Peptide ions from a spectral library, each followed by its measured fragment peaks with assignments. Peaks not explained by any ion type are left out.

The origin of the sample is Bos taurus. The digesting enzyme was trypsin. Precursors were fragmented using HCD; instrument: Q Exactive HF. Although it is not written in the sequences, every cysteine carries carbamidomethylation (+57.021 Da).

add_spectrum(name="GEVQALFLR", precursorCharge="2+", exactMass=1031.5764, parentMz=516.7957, Mz=np.array([159.076, 175.120, 187.071, 228.133, 286.141, 288.200, 435.272, 548.357, 619.395, 730.424, 747.451, 846.516]), rel=np.array([198, 355, 618, 282, 168, 621, 304, 351, 1000, 298, 873, 323]), ann=["a2", "y1", "b2", "int. VQ", "b3", "y2", "y3", "y4", "y5", "y6-NH3", "y6", "y7"])
Estimated confidence: near certain

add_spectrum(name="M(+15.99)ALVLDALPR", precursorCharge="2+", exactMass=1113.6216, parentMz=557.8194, Mz=np.array([175.119, 185.165, 191.085, 213.160, 219.080, 268.166, 272.172, 332.164, 431.232, 456.293, 571.320, 684.406, 730.374, 783.473, 896.563]), rel=np.array([198, 317, 370, 279, 648, 219, 172, 658, 176, 369, 349, 919, 269, 1000, 571]), ann=["y1", "int. LV-CO", "a2", "int. LV", "b2", "b3-CH4SO", "y2", "b3", "b4", "y4", "y5", "y6", "b7", "y7", "y8"])
Estimated confidence: near certain

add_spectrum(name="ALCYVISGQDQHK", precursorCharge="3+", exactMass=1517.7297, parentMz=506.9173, Mz=np.array([147.113, 157.133, 185.128, 258.145, 348.166, 423.169, 527.263, 587.800, 638.289, 712.334, 720.370, 799.368, 912.457, 1011.513]), rel=np.array([226, 395, 125, 174, 204, 267, 151, 93, 1000, 129, 646, 419, 304, 103]), ann=["y1", "a2", "b2", "int. ISG", "y6-NH3++", "int. CYV", "y4", "y10++", "y5-NH3", "y6", "b6", "y7", "y8", "y9"])
Estimated confidence: near certain